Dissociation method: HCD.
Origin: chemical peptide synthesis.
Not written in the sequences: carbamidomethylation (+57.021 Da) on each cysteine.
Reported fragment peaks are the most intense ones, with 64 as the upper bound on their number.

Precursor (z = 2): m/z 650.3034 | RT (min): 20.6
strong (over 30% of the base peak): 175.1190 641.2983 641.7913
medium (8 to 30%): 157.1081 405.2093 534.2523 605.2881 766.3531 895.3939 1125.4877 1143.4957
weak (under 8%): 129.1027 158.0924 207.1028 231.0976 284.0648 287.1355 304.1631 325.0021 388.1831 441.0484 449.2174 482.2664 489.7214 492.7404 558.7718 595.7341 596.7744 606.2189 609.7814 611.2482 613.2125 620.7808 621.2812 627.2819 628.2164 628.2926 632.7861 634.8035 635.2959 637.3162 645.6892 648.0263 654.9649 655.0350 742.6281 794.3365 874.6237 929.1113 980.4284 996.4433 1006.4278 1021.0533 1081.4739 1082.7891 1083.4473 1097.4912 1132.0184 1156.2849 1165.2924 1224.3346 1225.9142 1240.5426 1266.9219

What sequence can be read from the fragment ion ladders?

The precursor's neutral mass is 1298.592 Da, given m/z 650.3034 and charge 2+.

The y series goes from the C-terminus, and its starting value is water plus a proton (19.018):
y1 175.1190: +156.1012 = R
y2 304.1631: +129.0441 = E
y3 405.2093: +101.0462 = T
y4 534.2523: +129.0430 = E
y6 794.3365: +260.0842 = a gap that could be E + M
y? 980.4284: +186.0919 = a gap that could be W, or S + V
y? 1143.4957: +163.0673 = Y
The last y ion falls 156.10 short of MH+, which corresponds to R

Start at 1.007 (a proton) and follow the b series from the N-terminus:
b? 637.3162: +636.3089 = a gap, not read here
b? 766.3531: +129.0369 = E
b? 895.3939: +129.0408 = E
b? 996.4433: +101.0494 = T
b? 1125.4877: +129.0444 = E
Last b ion to MH+ minus water: 156.10 = R

The complement of y 794.3365 lies 131.05 from b 637.3162: M

So far the sequence reads RY<186.0919>MEETER, with masses in place of the unread parts.

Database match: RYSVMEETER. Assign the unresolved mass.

186.0919: SV, 186.100 by calculation
Whole peptide: calculated 1298.593 Da, measured 1298.592.

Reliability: 0.99
Identified fragments:
  641.7913 precursor-NH3++
  175.1190 y1
  641.2983 precursor-H2O++
  1125.4877 b9
  895.3939 b7
  1143.4957 y9
  405.2093 y3
  534.2523 y4
  766.3531 b6
  157.1081 y1-H2O
  1097.4912 a9
  158.0924 y1-NH3
  794.3365 y6
  231.0976 int. ET
  980.4284 y8
  489.7214 b8-H2O++
  388.1831 y3-NH3
  637.3162 b5
  996.4433 b8
  287.1355 y2-NH3
  304.1631 y2